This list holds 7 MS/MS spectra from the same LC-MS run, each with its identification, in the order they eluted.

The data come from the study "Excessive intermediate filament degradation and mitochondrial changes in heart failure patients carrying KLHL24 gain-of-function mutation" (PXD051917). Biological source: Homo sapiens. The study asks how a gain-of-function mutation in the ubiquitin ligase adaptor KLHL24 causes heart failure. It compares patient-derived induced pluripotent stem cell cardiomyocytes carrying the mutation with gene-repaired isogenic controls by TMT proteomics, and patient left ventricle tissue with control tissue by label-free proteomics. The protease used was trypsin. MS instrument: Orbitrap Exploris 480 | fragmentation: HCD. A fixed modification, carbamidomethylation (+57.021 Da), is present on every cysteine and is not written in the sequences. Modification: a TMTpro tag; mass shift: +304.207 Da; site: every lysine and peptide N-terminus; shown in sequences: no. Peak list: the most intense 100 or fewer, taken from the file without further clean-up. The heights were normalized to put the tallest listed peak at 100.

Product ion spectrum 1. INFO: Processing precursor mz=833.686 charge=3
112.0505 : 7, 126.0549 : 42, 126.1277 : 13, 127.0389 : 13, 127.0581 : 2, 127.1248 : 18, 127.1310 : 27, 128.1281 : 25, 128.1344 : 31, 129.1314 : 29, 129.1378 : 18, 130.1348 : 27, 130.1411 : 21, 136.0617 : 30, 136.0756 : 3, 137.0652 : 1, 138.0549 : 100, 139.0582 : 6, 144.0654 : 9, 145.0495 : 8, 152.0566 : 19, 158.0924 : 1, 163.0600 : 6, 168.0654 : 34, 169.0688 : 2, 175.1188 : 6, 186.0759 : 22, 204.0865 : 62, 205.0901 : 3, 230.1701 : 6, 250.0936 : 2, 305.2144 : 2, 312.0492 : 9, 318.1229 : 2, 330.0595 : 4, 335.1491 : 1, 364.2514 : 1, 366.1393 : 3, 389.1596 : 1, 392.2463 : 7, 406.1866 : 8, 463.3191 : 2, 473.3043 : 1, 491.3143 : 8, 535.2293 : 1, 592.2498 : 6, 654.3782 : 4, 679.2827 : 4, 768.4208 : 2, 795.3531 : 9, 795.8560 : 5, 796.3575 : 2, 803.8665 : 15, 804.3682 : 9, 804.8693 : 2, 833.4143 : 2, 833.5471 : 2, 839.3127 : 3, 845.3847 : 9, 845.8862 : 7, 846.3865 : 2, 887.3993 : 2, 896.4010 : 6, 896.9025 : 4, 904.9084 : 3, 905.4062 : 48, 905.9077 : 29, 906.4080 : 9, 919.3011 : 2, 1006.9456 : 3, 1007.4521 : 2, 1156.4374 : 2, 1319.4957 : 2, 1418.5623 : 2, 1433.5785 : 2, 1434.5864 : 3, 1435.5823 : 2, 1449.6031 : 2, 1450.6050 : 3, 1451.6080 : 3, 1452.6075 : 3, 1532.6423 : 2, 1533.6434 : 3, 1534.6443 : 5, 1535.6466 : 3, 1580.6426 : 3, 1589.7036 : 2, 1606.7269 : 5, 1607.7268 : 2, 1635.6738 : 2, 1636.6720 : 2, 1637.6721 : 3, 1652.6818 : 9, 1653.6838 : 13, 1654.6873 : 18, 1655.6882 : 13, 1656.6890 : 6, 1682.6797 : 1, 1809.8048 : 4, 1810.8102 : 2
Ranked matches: {"SVYN(HexNAc2Hex3)CSGEACR": 0.90}
Molecular formula: C92[13C]7H160N20[15N]2O48S2
Theoretical neutral mass: 2498.0372 Da
Assigned peaks: y1 (175.1188), y2 (335.1491), y3 (406.1866), y4 (535.2293), y5 (592.2498), y6 (679.2827), y7 (839.3127), b1 (392.2463), b2 (491.3143), b3 (654.3782), b4 (768.4208), y1-NH3 (158.0924), y2-NH3 (318.1229), y3-NH3 (389.1596), b2-H2O (473.3043), a1 (364.2514), a2 (463.3191), HexNAc fragment oxonium (138.0549), HexNAc fragment oxonium (144.0654), HexNAc-2H2O oxonium (168.0654), HexNAc-H2O oxonium (186.0759), HexNAc oxonium (204.0865), HexHexNAc oxonium (366.1393), Y0^2+ (803.8665), Y1^2+ (905.4062), Y2^2+ (1006.9456), Y0 (1606.7269), Y1 (1809.8048), Imm-Y (136.0756), tag ion (305.2144), reporter (126.1277), reporter (127.1248), reporter (127.1310), reporter (128.1281), reporter (128.1344), reporter (129.1314), reporter (129.1378), reporter (130.1348), reporter (130.1411), HexNAc fragment oxonium 13C (139.0582), HexNAc-2H2O oxonium 13C (169.0688), HexNAc oxonium 13C (205.0901), Y0^2+ 13C (804.3682), Y0^2+ 13C2 (804.8693), Y1^2+ 13C (905.9077), Y1^2+ 13C2 (906.4080), Y2^2+ 13C (1007.4521), Y0 13C (1607.7268), Y1 13C (1810.8102)

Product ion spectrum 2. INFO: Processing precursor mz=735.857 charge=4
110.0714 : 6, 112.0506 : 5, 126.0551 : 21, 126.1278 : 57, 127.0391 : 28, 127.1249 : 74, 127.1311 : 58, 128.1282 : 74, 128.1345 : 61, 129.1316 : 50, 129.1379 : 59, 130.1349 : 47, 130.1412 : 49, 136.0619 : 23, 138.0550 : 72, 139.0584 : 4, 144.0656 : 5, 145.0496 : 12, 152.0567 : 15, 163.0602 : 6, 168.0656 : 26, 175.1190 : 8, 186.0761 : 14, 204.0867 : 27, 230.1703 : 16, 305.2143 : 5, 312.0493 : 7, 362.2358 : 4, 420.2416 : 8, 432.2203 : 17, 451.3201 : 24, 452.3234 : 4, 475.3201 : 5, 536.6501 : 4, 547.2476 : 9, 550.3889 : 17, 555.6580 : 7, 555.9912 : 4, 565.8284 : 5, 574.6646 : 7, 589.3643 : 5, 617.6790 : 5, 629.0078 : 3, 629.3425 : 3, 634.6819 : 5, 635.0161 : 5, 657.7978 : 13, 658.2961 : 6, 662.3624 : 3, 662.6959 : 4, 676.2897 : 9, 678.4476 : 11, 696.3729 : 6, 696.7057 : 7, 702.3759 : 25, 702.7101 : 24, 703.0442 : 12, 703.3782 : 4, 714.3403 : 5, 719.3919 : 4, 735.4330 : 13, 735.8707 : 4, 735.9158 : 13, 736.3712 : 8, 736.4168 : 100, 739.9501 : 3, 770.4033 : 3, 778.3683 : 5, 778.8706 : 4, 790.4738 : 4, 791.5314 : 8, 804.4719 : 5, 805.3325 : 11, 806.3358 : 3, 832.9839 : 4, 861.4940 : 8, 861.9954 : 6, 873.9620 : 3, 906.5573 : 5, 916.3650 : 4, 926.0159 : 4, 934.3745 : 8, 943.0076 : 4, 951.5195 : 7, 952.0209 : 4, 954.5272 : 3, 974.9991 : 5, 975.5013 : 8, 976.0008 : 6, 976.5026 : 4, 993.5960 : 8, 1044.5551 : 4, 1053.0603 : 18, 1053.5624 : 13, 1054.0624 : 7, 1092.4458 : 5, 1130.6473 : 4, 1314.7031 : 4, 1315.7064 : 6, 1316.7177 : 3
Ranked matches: {"DNHTHSDIQVK carrying about 1038 Da of N-glycan of unsettled composition": 0.90}
Assigned peaks: y1 (451.3201), y2 (550.3889), y3 (678.4476), y4 (791.5314), y5 (906.5573), y6 (993.5960), y7 (1130.6473), y7^2+ (565.8284), b1 (420.2416), b7-H2O^2+ (547.2476), HexNAc fragment oxonium (138.0550), HexNAc fragment oxonium (144.0656), HexNAc-2H2O oxonium (168.0656), HexNAc-H2O oxonium (186.0761), HexNAc oxonium (204.0867), Y0^3+ (634.6819), Y1^3+ (702.3759), Y0^2+ (951.5195), Y1^2+ (1053.0603), Imm-H (110.0714), tag ion (305.2143), reporter (126.1278), reporter (127.1249), reporter (127.1311), reporter (128.1282), reporter (128.1345), reporter (129.1316), reporter (129.1379), reporter (130.1349), reporter (130.1412), HexNAc fragment oxonium 13C (139.0584), y1 13C (452.3234), Y0^3+ 13C (635.0161), Y1^3+ 13C (702.7101), Y1^3+ 13C2 (703.0442), Y1^3+ 13C3 (703.3782), Y0^2+ 13C (952.0209), Y1^2+ 13C (1053.5624), Y1^2+ 13C2 (1054.0624)

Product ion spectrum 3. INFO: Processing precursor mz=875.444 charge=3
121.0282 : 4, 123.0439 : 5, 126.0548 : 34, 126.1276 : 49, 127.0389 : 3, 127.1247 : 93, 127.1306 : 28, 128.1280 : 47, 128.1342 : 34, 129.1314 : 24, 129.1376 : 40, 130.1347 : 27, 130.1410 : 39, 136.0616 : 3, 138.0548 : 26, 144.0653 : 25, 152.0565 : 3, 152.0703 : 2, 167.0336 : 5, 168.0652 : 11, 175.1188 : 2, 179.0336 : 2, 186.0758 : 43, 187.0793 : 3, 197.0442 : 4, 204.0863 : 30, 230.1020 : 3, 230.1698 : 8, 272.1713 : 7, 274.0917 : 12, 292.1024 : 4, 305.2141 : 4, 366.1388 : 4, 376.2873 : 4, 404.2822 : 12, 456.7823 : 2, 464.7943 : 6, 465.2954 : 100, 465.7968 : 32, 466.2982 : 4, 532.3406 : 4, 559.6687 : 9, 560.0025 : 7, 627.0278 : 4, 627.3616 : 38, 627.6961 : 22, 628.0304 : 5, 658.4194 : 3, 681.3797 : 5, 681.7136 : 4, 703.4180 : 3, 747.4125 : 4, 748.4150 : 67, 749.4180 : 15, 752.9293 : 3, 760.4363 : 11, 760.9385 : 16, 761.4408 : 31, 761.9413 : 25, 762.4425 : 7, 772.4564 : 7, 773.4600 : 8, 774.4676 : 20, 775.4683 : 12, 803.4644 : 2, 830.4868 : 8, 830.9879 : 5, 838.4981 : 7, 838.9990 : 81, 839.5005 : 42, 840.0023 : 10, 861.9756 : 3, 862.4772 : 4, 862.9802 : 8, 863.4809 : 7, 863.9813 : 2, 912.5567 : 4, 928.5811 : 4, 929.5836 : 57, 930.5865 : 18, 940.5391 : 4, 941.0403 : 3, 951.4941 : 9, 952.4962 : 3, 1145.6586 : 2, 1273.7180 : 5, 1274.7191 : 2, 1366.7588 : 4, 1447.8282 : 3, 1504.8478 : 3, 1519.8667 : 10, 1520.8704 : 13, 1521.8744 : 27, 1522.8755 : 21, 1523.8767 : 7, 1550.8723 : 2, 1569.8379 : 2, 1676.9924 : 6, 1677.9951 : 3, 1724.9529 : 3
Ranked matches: {"VQT(O-HexNAc1Hex1NeuAc2)DPQKPR": 0.90}
Molecular formula: C97[13C]14H184N20[15N]4O47
Theoretical neutral mass: 2623.3097 Da
Assigned peaks: y1 (175.1188), y2 (272.1713), y5 (929.5836), y5^2+ (465.2954), y7 (1145.6586), y8 (1273.7180), b1 (404.2822), b2 (532.3406), b4 (748.4150), b7^2+ (703.4180), y5-NH3 (912.5567), y5-NH3^2+ (456.7823), a1 (376.2873), HexNAc fragment oxonium (138.0548), HexNAc fragment oxonium (144.0653), HexNAc-2H2O oxonium (168.0652), HexNAc-H2O oxonium (186.0758), HexNAc oxonium (204.0863), NeuAc-H2O oxonium (274.0917), NeuAc oxonium (292.1024), HexHexNAc oxonium (366.1388), Y0^3+ (559.6687), Y1^3+ (627.3616), Y0^2+ (838.9990), Y1^2+ (940.5391), Y0 (1676.9924), internal-PQK (658.4194), tag ion (305.2141), reporter (126.1276), reporter (127.1247), reporter (127.1306), reporter (128.1280), reporter (128.1342), reporter (129.1314), reporter (129.1376), reporter (130.1347), reporter (130.1410), HexNAc-H2O oxonium 13C (187.0793), y5^2+ 13C (465.7968), y5^2+ 13C2 (466.2982), Y0^3+ 13C (560.0025), Y1^3+ 13C (627.6961), Y1^3+ 13C2 (628.0304), b4 13C (749.4180), Y0^2+ 13C (839.5005), Y0^2+ 13C2 (840.0023), y5 13C (930.5865), Y1^2+ 13C (941.0403), y8 13C (1274.7191), Y0 13C (1677.9951)

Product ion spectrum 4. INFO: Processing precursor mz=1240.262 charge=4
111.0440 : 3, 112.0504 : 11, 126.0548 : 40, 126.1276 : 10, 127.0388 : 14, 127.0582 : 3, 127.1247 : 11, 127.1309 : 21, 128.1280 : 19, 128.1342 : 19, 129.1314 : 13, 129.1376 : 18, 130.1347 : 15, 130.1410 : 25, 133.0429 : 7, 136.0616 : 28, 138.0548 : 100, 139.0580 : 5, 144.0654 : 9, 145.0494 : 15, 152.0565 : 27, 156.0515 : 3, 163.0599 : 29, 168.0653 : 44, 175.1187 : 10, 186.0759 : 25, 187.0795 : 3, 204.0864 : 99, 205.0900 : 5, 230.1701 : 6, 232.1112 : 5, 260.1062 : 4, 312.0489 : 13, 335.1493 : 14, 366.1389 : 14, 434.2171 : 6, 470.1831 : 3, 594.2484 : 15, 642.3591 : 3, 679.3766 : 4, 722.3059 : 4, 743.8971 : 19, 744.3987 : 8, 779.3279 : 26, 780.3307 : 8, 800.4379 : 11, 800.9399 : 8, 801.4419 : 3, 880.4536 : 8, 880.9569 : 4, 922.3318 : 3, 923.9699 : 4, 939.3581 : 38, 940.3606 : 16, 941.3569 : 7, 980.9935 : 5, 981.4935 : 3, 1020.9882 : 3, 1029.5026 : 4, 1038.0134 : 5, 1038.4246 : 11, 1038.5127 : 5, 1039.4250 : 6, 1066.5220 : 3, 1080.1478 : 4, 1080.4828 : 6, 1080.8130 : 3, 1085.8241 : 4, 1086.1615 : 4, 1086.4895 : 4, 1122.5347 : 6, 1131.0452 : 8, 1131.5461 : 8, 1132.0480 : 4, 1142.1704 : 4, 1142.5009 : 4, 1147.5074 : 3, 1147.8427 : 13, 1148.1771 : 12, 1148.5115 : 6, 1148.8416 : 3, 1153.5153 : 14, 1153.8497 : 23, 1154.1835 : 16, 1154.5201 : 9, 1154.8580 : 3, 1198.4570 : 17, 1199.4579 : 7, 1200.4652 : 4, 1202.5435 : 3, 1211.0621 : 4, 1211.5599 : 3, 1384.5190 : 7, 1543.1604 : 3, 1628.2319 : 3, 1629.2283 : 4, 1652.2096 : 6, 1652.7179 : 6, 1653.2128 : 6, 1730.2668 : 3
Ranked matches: {"KEN(HexNAc2Hex8)SSEICSNNGECVCGQCVCR": 0.90}
Molecular formula: C178[13C]14H319N39[15N]4O97S5
Theoretical neutral mass: 4957.0306 Da
Assigned peaks: y1 (175.1187), y2 (335.1493), y3 (434.2171), y4 (594.2484), y5 (722.3059), y6 (779.3279), y7 (939.3581), y7^2+ (470.1831), y8 (1038.4246), y9 (1198.4570), y11 (1384.5190), b6^2+ (642.3591), b13^2+ (1029.5026), y7-NH3 (922.3318), b13-NH3^2+ (1020.9882), HexNAc fragment oxonium (138.0548), HexNAc fragment oxonium (144.0654), HexNAc-2H2O oxonium (168.0653), HexNAc-H2O oxonium (186.0759), HexNAc oxonium (204.0864), HexHexNAc oxonium (366.1389), Y0^3+ (1085.8241), Y1^3+ (1153.5153), Y0^2+ (1628.2319), internal-CV-CO (232.1112), internal-CV (260.1062), Imm-C(cam) (133.0429), reporter (126.1276), reporter (127.1247), reporter (127.1309), reporter (128.1280), reporter (128.1342), reporter (129.1314), reporter (129.1376), reporter (130.1347), reporter (130.1410), HexNAc fragment oxonium 13C (139.0580), HexNAc-H2O oxonium 13C (187.0795), HexNAc oxonium 13C (205.0900), y6 13C (780.3307), y7 13C (940.3606), y7 13C2 (941.3569), y8 13C (1039.4250), Y0^3+ 13C (1086.1615), Y0^3+ 13C2 (1086.4895), Y1^3+ 13C (1153.8497), Y1^3+ 13C2 (1154.1835), Y1^3+ 13C3 (1154.5201), y9 13C (1199.4579), y9 13C2 (1200.4652)

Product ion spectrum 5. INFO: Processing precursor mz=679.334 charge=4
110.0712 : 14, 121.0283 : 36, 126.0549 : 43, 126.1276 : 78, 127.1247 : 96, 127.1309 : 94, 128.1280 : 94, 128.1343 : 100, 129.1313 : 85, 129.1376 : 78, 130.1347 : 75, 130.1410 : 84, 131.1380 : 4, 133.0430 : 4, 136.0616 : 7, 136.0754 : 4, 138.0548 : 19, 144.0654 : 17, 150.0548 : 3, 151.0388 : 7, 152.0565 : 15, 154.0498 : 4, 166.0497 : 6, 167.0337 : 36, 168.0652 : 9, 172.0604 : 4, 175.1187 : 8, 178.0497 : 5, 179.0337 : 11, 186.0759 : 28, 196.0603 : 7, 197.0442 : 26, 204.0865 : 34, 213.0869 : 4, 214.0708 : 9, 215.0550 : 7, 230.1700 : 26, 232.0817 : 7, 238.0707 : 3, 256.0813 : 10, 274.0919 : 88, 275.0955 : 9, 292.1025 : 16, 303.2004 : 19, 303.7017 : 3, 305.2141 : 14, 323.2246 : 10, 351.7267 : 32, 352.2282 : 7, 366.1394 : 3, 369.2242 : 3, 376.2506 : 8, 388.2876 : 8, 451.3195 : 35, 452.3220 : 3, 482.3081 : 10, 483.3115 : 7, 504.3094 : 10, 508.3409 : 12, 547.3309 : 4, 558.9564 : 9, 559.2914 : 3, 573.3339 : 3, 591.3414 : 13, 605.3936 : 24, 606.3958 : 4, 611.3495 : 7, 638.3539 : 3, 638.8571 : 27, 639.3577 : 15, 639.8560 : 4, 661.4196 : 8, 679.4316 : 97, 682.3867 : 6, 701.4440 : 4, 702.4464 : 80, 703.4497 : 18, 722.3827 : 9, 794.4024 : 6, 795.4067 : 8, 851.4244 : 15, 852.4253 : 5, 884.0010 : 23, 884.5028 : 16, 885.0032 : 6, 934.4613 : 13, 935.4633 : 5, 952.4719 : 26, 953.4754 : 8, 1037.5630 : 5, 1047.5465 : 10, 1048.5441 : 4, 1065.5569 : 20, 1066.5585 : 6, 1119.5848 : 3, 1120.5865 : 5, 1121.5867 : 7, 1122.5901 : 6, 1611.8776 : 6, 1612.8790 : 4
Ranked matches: {"AQSMETLPPGK, carrying O-linked sugar of composition HexNAc1Hex1NeuAc2 (+947.323 Da) at an undetermined site": 0.90}
Assigned peaks: y1 (451.3195), y2 (508.3409), y3 (605.3936), y3^2+ (303.2004), y4 (702.4464), y4^2+ (351.7267), b1 (376.2506), b2 (504.3094), b3 (591.3414), b4 (722.3827), b5 (851.4244), b6 (952.4719), b7 (1065.5569), b3-H2O (573.3339), b6-H2O (934.4613), b7-H2O (1047.5465), a7 (1037.5630), HexNAc fragment oxonium (138.0548), HexNAc fragment oxonium (144.0654), HexNAc-2H2O oxonium (168.0652), HexNAc-H2O oxonium (186.0759), HexNAc oxonium (204.0865), NeuAc-H2O oxonium (274.0919), NeuAc oxonium (292.1025), HexHexNAc oxonium (366.1394), Y0^2+ (884.0010), tag ion (305.2141), reporter (126.1276), reporter (127.1247), reporter (127.1309), reporter (128.1280), reporter (128.1343), reporter (129.1313), reporter (129.1376), reporter (130.1347), reporter (130.1410), reporter (131.1380), NeuAc-H2O oxonium 13C (275.0955), y3^2+ 13C (303.7017), y4^2+ 13C (352.2282), y1 13C (452.3220), y3 13C (606.3958), y4 13C (703.4497), b5 13C (852.4253), Y0^2+ 13C (884.5028), Y0^2+ 13C2 (885.0032), b6-H2O 13C (935.4633), b6 13C (953.4754), b7-H2O 13C (1048.5441), b7 13C (1066.5585)

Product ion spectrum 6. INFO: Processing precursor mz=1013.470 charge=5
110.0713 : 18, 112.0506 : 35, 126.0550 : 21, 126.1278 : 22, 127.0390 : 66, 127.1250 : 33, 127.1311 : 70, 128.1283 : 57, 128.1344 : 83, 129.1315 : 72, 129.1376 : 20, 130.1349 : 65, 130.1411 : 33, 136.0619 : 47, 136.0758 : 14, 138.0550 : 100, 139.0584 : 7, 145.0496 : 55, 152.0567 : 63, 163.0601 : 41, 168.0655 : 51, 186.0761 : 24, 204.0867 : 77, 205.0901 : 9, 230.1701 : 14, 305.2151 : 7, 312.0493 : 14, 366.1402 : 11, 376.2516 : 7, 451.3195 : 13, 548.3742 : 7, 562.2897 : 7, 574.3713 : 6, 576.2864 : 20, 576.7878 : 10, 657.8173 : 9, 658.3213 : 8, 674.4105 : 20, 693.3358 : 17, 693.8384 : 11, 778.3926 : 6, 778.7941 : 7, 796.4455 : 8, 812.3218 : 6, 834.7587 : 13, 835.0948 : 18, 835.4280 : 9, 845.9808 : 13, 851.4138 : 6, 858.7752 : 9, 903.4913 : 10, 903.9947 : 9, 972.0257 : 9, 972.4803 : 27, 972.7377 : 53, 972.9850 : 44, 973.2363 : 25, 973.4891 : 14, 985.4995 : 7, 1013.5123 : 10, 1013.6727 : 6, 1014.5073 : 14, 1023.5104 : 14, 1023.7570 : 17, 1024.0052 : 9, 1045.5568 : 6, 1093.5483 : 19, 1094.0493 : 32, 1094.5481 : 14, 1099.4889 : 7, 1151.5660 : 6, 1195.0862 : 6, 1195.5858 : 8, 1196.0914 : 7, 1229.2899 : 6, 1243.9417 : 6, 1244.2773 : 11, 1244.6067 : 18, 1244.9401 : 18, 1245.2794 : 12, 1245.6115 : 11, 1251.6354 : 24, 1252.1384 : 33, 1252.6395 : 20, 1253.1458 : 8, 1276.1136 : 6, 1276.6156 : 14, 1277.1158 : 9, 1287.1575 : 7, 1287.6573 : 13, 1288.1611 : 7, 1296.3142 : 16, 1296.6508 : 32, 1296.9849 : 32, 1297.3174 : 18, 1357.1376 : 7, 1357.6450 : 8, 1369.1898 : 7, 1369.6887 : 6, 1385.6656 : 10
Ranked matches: {"N(HexNAc2Hex6)ATYGHYAPGEEFHDVEDAETYKK as its M+1 isotope": 0.90}
Molecular formula: C199[13C]21H332N36[15N]6O92
Theoretical neutral mass: 5061.3118 Da
Assigned peaks: y1 (451.3195), y4^2+ (574.3713), y6^2+ (674.4105), y8^2+ (796.4455), y9^2+ (845.9808), y10^2+ (903.4913), y11^2+ (972.0257), y12^2+ (1045.5568), y16^2+ (1251.6354), y16^3+ (834.7587), y17^2+ (1287.1575), b7-H2O (1093.5483), HexNAc fragment oxonium (138.0550), HexNAc-2H2O oxonium (168.0655), HexNAc-H2O oxonium (186.0761), HexNAc oxonium (204.0867), HexHexNAc oxonium (366.1402), Y1^4+ (972.4803), Y1^3+ (1296.3142), Imm-H (110.0713), Imm-Y (136.0758), tag ion (305.2151), reporter (126.1278), reporter (127.1250), reporter (127.1311), reporter (128.1283), reporter (128.1344), reporter (129.1315), reporter (129.1376), reporter (130.1349), reporter (130.1411), HexNAc fragment oxonium 13C (139.0584), HexNAc oxonium 13C (205.0901), y16^3+ 13C (835.0948), y16^3+ 13C2 (835.4280), y10^2+ 13C (903.9947), Y1^4+ 13C (972.7377), Y1^4+ 13C2 (972.9850), Y1^4+ 13C3 (973.2363), b7-H2O 13C (1094.5481), y16^2+ 13C (1252.1384), y16^2+ 13C2 (1252.6395), y16^2+ 13C3 (1253.1458), y17^2+ 13C (1287.6573), y17^2+ 13C2 (1288.1611), Y1^3+ 13C (1296.6508), Y1^3+ 13C2 (1296.9849), Y1^3+ 13C3 (1297.3174)

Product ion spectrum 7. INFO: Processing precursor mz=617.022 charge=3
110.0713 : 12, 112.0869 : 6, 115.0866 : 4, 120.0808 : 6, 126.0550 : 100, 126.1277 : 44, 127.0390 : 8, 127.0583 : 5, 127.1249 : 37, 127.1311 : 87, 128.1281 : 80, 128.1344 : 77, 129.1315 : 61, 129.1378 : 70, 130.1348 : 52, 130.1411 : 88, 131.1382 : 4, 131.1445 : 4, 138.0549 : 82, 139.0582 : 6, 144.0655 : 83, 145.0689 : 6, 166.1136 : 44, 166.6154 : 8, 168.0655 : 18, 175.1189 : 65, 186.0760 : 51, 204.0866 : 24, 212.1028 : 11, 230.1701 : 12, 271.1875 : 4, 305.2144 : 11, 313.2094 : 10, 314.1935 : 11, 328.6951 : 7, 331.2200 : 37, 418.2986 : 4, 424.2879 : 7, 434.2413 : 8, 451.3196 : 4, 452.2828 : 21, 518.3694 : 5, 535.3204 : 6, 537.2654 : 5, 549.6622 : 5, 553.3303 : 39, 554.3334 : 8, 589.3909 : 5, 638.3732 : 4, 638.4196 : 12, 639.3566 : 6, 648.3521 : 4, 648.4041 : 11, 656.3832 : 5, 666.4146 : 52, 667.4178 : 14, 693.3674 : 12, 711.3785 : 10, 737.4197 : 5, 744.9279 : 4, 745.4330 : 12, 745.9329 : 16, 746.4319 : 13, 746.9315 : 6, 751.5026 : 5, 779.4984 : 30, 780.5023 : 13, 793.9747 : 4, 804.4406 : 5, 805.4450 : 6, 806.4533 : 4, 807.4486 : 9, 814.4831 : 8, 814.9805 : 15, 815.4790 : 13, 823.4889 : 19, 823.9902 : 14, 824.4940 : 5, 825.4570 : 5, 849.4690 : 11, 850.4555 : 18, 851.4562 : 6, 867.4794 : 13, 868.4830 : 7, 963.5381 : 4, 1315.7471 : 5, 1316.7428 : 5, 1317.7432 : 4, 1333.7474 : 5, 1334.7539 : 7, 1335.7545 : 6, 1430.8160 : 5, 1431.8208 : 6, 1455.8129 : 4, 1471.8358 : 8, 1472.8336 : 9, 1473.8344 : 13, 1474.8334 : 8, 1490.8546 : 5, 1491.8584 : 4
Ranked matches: {"FT(O-HexNAc1)IIPNPLDRR": 0.90}
Molecular formula: C77[13C]7H138N20[15N]2O24
Theoretical neutral mass: 1848.0430 Da
Assigned peaks: y1 (175.1189), y2 (331.2200), y2^2+ (166.1136), y5 (656.3832), y5^2+ (328.6951), y7 (867.4794), y7^2+ (434.2413), b1 (452.2828), b2 (553.3303), b3 (666.4146), b4 (779.4984), b9 (1315.7471), y2-H2O (313.2094), y2-NH3 (314.1935), y5-H2O (638.3732), y5-NH3 (639.3566), y7-H2O (849.4690), y7-NH3 (850.4555), y8-NH3 (963.5381), b2-H2O (535.3204), b3-H2O (648.4041), a1 (424.2879), a3 (638.4196), a4 (751.5026), HexNAc fragment oxonium (138.0549), HexNAc fragment oxonium (144.0655), HexNAc-2H2O oxonium (168.0655), HexNAc-H2O oxonium (186.0760), HexNAc oxonium (204.0866), Y0^2+ (823.4889), internal-PN (212.1028), internal-PNPLD (537.2654), internal-PNPLDR (693.3674), Imm-R-NH3 (112.0869), Imm-F (120.0808), tag ion (305.2144), reporter (126.1277), reporter (127.1249), reporter (127.1311), reporter (128.1281), reporter (128.1344), reporter (129.1315), reporter (129.1378), reporter (130.1348), reporter (130.1411), reporter (131.1382), reporter (131.1445), HexNAc fragment oxonium 13C (139.0582), HexNAc fragment oxonium 13C (145.0689), y2^2+ 13C (166.6154), b2 13C (554.3334), b3 13C (667.4178), b4 13C (780.5023), Y0^2+ 13C (823.9902), Y0^2+ 13C2 (824.4940), y7-NH3 13C (851.4562), y7 13C (868.4830), b9 13C (1316.7428), b9 13C2 (1317.7432)